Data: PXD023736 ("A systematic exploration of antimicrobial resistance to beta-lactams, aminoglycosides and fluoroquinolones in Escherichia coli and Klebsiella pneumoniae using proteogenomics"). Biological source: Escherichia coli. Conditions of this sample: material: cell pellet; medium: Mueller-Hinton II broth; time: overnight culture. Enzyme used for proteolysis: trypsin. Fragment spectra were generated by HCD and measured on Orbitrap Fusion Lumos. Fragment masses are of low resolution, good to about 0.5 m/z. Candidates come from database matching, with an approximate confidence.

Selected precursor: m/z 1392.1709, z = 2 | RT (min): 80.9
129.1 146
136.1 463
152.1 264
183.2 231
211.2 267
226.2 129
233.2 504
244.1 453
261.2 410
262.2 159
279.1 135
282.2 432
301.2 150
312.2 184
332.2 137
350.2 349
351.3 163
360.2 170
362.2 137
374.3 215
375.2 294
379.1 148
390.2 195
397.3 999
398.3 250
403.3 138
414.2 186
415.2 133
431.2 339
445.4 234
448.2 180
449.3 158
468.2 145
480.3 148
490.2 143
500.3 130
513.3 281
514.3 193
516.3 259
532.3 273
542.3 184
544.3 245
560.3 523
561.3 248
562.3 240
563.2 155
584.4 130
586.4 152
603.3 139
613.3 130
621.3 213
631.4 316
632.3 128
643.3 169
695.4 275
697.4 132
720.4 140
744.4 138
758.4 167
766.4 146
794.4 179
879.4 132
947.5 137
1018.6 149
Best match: YPLADYALTPDM(ox)AIVDANLVMDMPK
Est. probability: 98%
Could also be: none
Calculated monoisotopic mass: 2782.3268 Da
Protein: Bifunctional aldehyde-alcohol dehydrogenase AdhE (adhE, P0A9Q8)
Residues: 620-644
Protein's organism: Escherichia coli
Precursor neutral mass: 2782.327 Da
Residues whose order the peaks leave open: Y1-P2, Y6-A7, L8-D16, N18-L19, P24-K25
Explained peaks: b5 560.3, a2 233.2, y2 244.1, b2 261.2, y3 375.2, a6 695.4, a5 532.3, b5+i 561.3, b4 445.4, b3 374.3, y5 621.3, b5-H2O 542.3, b7 794.4, y9 1018.6, a7 766.4, y1-H2O 129.1, y4 490.2, y6 720.4, y5-H2O 603.3, y8 947.5, a8 or y16-H2O(2+) 879.4, y2-H2O 226.2